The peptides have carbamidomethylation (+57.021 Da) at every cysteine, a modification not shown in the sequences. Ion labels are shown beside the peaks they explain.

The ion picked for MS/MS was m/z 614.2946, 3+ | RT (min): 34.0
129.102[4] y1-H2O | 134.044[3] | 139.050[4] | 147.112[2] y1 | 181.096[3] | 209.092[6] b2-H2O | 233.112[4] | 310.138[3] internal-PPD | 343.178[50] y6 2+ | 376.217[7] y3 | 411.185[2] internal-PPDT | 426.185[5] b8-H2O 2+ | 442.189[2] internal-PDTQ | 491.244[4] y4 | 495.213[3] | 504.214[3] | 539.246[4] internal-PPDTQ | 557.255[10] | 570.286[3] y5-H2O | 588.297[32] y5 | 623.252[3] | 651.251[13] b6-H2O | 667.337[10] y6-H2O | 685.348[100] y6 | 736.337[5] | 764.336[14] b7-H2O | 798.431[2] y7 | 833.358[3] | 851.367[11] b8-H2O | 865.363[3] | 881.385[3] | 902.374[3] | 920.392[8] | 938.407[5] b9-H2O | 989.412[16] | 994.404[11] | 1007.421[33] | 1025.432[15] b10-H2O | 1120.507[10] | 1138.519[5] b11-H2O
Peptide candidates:
- EPSSMHISSSLPPDTQK (90%)
Mods: none; Elemental formula: C77H125N21O29S; Intensity explained: 70%

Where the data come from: The sample is from Homo sapiens. The digestion used trypsin. Fragmentation technique: HCD.